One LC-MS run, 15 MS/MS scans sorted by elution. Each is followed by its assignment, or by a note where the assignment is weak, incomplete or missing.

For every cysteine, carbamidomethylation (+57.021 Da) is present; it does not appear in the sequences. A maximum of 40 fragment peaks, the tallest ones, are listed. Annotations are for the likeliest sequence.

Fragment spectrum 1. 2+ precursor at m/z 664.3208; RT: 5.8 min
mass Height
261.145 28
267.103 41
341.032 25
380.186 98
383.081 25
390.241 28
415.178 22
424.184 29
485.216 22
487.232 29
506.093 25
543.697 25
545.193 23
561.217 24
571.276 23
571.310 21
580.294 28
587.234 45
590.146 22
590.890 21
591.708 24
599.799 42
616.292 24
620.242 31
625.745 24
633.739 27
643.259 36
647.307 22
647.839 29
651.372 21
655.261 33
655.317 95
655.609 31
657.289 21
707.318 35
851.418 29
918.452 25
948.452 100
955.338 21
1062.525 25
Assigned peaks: y6 707.318, y8 948.452, y10^2 599.799, b2 267.103, b3 380.186, b7 851.418, precursor-H2O^2 655.317
Putative IDs:
1. EHLIQETSENK [90%]
Modified residues: none; Intensity explained: 34%

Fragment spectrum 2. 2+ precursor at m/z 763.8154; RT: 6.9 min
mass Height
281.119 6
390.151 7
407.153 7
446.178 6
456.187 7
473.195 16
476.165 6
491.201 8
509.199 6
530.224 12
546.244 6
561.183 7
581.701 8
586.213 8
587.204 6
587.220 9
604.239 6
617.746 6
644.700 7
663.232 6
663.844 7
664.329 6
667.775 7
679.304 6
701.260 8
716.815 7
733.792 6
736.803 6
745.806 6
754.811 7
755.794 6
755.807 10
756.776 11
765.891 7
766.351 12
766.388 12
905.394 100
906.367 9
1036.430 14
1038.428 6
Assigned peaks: y6 679.304, y8 905.394, y9 1036.430, b5 491.201, y11-NH3^2 617.746, b5-H2O 473.195, b6-H2O 604.239, precursor-H2O^2 754.811
Putative IDs:
1. SSTNTMPESSCTPK [60%]
2. something else [40%]

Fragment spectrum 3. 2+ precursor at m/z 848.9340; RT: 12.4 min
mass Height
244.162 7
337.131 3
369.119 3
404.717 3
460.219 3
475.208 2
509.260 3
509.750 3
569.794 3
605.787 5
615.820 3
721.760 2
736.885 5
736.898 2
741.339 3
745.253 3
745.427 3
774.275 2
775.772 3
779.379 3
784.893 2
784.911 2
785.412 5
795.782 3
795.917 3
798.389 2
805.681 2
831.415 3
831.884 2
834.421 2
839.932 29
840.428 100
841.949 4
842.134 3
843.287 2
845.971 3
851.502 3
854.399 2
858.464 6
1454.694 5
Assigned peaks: y2 244.162, y8 858.464, y14^2 784.911, b3-NH3 369.119, b8-NH3^2 460.219, precursor-H2O^2 839.932, precursor-NH3^2 840.428
Putative IDs:
1. QPCPVTRPPPPPEPK [60%]
2. something else [40%]

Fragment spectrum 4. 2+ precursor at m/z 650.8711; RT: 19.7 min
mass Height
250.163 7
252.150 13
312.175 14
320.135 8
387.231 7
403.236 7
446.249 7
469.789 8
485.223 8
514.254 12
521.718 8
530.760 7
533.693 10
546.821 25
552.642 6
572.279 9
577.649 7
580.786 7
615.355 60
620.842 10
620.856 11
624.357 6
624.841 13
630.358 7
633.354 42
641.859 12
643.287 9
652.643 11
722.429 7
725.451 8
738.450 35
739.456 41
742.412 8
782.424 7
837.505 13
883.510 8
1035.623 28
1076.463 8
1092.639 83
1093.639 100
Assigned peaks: y2 312.175, y6 738.450, y8^2 469.789, y9 1035.623, y10 1092.639, y10^2 546.821, y11^2 615.355, precursor-H2O^2 641.859, y10 M+1 1093.639
Putative IDs:
1. AHGPTVSLLLHR [99%]
Modified residues: none; Intensity explained: 52%

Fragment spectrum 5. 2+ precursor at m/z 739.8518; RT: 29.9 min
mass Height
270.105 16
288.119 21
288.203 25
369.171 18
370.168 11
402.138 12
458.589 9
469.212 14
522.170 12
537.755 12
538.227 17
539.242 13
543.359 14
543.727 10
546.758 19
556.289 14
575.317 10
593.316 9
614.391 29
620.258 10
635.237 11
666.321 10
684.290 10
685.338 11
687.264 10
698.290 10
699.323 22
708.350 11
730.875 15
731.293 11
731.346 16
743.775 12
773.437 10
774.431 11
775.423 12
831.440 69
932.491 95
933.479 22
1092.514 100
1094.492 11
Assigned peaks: y2 288.203, y5 543.359, y6 614.391, y7 774.431, y8 831.440, y9 932.491, y10 1092.514, y10^2 546.758, b3 288.119, y10-H2O^2 537.755, b3-H2O 270.105, b4-H2O 369.171, b7-H2O 687.264, precursor-NH3^2 731.346
Putative IDs:
1. GETVCTGCAAAILR [99%]
Modified residues: only the fixed ones; Intensity explained: 59%

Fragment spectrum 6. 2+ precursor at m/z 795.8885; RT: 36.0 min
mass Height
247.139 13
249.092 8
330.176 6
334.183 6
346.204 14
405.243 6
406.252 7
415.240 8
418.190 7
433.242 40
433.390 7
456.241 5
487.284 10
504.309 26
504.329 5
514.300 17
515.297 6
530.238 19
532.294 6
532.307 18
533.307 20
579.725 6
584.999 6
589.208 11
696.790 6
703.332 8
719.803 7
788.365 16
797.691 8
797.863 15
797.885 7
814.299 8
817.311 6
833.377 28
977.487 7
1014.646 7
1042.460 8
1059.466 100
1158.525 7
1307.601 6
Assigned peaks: y7 833.377, y9 1059.466, y9^2 530.238, y10 1158.525, b4 433.242, b5 532.307, b5-H2O 514.300, a4 405.243, int(VF) 247.139
Putative IDs:
1. SVVFVPEPCSQDVK [60%]
2. something else [40%]

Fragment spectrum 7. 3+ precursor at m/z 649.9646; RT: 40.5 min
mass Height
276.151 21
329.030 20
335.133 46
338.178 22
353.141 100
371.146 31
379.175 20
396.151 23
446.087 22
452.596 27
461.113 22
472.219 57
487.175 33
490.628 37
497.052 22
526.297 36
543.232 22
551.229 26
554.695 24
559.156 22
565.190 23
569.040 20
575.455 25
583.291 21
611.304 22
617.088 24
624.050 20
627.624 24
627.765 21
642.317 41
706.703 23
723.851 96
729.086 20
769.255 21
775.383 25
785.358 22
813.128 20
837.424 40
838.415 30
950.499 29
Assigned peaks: y2 276.151, y4 526.297, y7 837.424, y8 950.499, y11^2 642.317, y12^2 723.851, y10-NH3^2 583.291, b4-H2O 353.141, int(LSH) 338.178
Putative IDs:
1. (-17.03)-QASTMYTTMLSHSHLEK [90%]
Modified residues: cyclisation to pyroglutamate on the N-terminus; Intensity explained: 34%

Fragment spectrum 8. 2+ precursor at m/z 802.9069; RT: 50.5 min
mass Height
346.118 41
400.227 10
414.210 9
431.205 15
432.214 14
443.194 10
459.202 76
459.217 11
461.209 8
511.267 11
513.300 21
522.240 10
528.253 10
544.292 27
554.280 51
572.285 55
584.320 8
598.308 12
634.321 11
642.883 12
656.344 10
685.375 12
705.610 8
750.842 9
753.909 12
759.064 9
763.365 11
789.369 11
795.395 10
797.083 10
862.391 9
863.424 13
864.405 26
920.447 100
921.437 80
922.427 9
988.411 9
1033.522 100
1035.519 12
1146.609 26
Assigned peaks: y5 634.321, y7 863.424, y7^2 432.214, y8 920.447, y9 1033.522, y10 1146.609, b3 346.118, b4 459.202, b5 572.285, b6 685.375, b5-H2O 554.280, a5 544.292
Putative IDs:
1. TEDLILGTQLQDMK [90%]
Modified residues: none; Intensity explained: 58%

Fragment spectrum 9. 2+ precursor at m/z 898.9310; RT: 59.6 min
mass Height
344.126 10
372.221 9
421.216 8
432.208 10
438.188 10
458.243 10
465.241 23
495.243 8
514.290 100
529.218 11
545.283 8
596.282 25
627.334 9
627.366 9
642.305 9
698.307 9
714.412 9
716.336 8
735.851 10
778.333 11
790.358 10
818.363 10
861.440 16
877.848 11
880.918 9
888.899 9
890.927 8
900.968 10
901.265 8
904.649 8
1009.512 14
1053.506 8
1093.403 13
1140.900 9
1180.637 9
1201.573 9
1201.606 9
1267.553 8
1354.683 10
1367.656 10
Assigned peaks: y4 514.290, y6 714.412, y7 861.440, b5 432.208, b7-H2O 642.305
Putative IDs:
1. SGSLSVEEFM(+15.99)SLPELR [90%]
Modified residues: oxidation on M10; Intensity explained: 29%

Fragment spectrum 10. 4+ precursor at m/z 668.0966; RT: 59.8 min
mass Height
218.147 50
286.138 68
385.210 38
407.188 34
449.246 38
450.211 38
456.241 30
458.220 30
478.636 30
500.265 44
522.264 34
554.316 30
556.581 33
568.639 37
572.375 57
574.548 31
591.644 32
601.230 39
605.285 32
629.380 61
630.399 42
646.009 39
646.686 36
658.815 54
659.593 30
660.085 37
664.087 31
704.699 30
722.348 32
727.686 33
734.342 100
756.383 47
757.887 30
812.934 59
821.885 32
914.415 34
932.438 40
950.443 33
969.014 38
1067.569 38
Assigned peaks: y2 218.147, y5 572.375, y13^2 756.383, y14^2 812.934, y17^3 646.009, b3 286.138, b4 385.210, b5 522.264, b7 734.342, b9 932.438, b8-H2O^2 407.188, b9-H2O 914.415
Putative IDs:
1. DGLVHPDPTILFHTCHSIGQIIAK [90%]
Modified residues: only the fixed ones; Intensity explained: 37%

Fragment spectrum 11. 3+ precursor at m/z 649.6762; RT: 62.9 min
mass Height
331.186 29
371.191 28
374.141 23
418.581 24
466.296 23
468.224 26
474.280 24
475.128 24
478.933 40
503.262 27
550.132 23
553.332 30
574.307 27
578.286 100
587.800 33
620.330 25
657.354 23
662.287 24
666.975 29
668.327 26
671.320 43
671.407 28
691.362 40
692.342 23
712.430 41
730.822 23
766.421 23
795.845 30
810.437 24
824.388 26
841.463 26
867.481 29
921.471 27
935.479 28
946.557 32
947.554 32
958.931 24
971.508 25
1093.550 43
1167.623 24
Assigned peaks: y5 578.286, y6 691.362, y14^2 766.421, b10-NH3^2 503.262, b12-NH3^2 620.330
Putative IDs:
1. TNLSSVHGILSFIQSSTR [60%]
2. something else [40%]

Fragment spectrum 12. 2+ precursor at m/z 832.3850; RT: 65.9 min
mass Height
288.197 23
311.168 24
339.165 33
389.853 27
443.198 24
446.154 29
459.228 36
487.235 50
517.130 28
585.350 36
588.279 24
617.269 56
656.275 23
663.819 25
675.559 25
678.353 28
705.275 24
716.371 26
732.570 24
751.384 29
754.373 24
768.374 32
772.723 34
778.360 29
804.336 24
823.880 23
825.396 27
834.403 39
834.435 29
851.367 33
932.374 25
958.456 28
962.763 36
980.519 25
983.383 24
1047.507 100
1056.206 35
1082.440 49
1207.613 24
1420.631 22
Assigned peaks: y9 1047.507, b3 339.165, b5 617.269, b8 932.374, b12 1420.631, y8-NH3^2 487.235, y13-NH3^2 768.374, b6-H2O 656.275, a3 311.168, precursor-NH3^2 823.880
Putative IDs:
1. (-17.03)-QNLFMGEEQFNVPK [90%]
Modified residues: cyclisation to pyroglutamate on the N-terminus; Intensity explained: 31%

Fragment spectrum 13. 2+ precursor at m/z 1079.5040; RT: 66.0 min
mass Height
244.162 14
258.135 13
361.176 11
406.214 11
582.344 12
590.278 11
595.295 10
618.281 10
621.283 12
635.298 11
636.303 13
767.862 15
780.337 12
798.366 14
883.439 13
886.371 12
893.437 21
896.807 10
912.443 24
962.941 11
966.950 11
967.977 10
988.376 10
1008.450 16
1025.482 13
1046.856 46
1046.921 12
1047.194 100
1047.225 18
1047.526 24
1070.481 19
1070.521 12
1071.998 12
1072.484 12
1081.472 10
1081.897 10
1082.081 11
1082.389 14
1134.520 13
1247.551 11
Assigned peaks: y2 244.162, y10 1247.551, b6 635.298, b7 798.366, b9 1025.482, b7-H2O 780.337, b8-H2O 893.437, b9-NH3 1008.450, precursor-H2O^2 1070.481
Putative IDs:
1. LGSFETYINPQEWEGYPK [90%]
Modified residues: none; Intensity explained: 20%

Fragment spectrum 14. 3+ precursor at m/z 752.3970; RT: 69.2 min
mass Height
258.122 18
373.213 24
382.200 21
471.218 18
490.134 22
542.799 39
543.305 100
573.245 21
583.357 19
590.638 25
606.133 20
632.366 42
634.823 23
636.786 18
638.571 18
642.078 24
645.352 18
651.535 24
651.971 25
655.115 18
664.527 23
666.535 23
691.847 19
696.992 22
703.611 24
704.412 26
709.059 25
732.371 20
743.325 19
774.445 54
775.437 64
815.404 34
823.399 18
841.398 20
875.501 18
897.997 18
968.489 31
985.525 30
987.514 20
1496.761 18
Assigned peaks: y6 632.366, y8 774.445, y11^2 542.799, b8 815.404, b10 985.525
Putative IDs:
1. LIDAETTAVAWPNVAAVSITGR [60%]
2. something else [40%]

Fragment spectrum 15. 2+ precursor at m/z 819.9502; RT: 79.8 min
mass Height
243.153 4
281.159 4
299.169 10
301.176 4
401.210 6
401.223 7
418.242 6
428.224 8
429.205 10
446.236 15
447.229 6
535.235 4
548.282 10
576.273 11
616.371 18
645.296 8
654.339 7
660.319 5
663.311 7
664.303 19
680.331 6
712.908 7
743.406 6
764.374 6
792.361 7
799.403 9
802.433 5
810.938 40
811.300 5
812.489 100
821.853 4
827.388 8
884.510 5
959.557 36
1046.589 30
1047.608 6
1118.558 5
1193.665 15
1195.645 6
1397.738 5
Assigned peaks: y5 616.371, y7 812.489, y8 959.557, y9 1046.589, y10 1193.665, y12 1397.738, b3 299.169, b4 446.236, b6 680.331, b3-H2O 281.159, b4-H2O 428.224, b4-NH3 429.205, b5-NH3 576.273, b6-NH3 663.311, a4 418.242, precursor-H2O^2 810.938
Putative IDs:
1. QLGFFSFPVTQVLR [99%]
Modified residues: none; Intensity explained: 67%

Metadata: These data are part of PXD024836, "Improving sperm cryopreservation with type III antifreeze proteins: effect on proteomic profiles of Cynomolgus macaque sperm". Peptides were produced with trypsin as the protease. Instrument used: timsTOF Pro.